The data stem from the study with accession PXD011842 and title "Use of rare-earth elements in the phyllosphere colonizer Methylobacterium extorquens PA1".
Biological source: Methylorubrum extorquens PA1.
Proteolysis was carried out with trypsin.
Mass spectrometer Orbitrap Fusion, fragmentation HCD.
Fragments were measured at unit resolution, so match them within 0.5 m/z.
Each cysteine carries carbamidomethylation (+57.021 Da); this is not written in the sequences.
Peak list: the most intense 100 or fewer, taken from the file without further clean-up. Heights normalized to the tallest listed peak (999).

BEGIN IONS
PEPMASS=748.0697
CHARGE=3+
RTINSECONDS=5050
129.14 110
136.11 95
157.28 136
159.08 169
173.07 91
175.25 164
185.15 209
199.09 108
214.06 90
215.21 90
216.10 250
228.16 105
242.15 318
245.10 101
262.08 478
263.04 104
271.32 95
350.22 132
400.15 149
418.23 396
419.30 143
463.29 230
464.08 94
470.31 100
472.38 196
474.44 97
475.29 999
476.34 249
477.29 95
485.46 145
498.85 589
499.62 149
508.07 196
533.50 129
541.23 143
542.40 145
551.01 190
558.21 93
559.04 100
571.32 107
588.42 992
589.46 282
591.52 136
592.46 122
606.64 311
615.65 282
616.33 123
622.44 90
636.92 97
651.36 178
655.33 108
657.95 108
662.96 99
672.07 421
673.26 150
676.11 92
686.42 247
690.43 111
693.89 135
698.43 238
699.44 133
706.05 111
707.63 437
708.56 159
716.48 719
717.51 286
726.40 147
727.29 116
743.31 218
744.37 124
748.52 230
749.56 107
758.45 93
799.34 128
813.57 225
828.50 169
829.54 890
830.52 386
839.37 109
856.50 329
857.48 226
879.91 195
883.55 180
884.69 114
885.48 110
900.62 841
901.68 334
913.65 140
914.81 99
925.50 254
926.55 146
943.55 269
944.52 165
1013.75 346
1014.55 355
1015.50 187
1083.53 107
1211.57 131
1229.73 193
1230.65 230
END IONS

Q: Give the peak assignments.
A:
  175.25 y1 +R
  262.08 y2 +S
  418.23 y4 +GV
  475.29 y5 +G
  588.42 y6 +I
  716.48 y7 +Q
  829.54 y8 +L
  900.62 y9 +A
  1013.75 y10 +I
  693.89 y14^2+
  571.32 b4
  686.42 b5 +D
  856.50 b7 +GL
  943.55 b8 +S
  472.38 b8^2+
  1014.55 b9 +A
  1229.73 b11 +SQ
  672.07 b12^2+ +I
  707.63 b13^2+ +A
  883.55 y9-NH3
  726.40 b6-NH3
  925.50 b8-H2O
  129.14 a1
  242.15 a2
  698.43 y7-H2O or b13-H2O^2+
  159.08 immonium W
  419.30 y4 iso1
  476.34 y5 iso1
  589.46 y6 iso1
  717.51 y7 iso1
  830.52 y8 iso1
  857.48 b7 iso1
  901.68 y9 iso1
  944.52 b8 iso1
  1015.50 b9 iso1

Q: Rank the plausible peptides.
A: RLWDDGLSASQIALQIGGVSR 99%

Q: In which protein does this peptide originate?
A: GcrA cell cycle regulator (BK022_06290, A0A1S1P2Y4), residues 18 to 38.